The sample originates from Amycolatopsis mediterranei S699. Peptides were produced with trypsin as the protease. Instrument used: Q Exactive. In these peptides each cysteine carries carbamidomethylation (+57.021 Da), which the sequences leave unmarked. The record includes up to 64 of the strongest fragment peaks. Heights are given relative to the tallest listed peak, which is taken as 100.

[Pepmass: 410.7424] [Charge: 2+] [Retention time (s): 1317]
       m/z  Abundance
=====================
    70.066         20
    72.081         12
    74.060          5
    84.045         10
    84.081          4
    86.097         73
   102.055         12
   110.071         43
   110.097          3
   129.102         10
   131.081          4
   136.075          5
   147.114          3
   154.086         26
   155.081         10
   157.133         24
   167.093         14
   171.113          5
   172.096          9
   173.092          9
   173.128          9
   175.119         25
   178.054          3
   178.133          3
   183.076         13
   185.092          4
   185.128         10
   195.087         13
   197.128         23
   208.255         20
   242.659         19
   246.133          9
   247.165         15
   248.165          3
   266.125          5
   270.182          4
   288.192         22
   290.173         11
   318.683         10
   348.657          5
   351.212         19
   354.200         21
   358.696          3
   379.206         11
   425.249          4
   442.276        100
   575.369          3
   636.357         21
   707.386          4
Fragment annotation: 70.066 = immonium P, 72.081 = immonium V, 86.097 = immonium L/I, 110.071 = immonium H, 157.133 = a2, 167.093 = internal GH-CO, 171.113 = internal AV, 175.119 = y1, 185.128 = b2, 195.087 = internal GH, 266.125 = internal AGH, 290.173 = y5²⁺, 318.683 = y6²⁺, 351.212 = a4, 354.200 = y7²⁺, 379.206 = b4, 425.249 = y4-NH3, 442.276 = y4, 636.357 = y6, 707.386 = y7
Proposed peptide: LAGHPAVR (prob. 98%)
Mods: none; Error: -1.6 ppm; Intensity explained: 62%; Backbone bonds with an ion: 5 of 7